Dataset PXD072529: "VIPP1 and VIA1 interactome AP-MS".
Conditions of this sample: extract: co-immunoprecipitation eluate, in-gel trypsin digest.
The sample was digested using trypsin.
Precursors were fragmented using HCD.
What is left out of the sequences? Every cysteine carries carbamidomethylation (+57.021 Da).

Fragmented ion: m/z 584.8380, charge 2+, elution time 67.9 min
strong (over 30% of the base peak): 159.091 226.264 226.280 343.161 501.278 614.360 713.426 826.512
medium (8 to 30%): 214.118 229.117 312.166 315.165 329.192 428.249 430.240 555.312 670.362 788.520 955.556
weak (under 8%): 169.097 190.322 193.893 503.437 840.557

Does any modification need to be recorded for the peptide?
Negative.

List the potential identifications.
GGVEIVIATPGR [secure]

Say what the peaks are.
b3 at 214.118 | int VE at 229.117 | y3-NH3 at 312.166 | a4 at 315.165 | y3 at 329.192 | b4 at 343.161 | y4 at 430.240 | y5 at 501.278 | b6 at 555.312 | y6 at 614.360 | y7 at 713.426 | y8 at 826.512 | y9 at 955.556

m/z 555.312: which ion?
Ion: b6. m/z: 555.312. Corresponds to the first 6 residues (GGVEIV), charge 1+.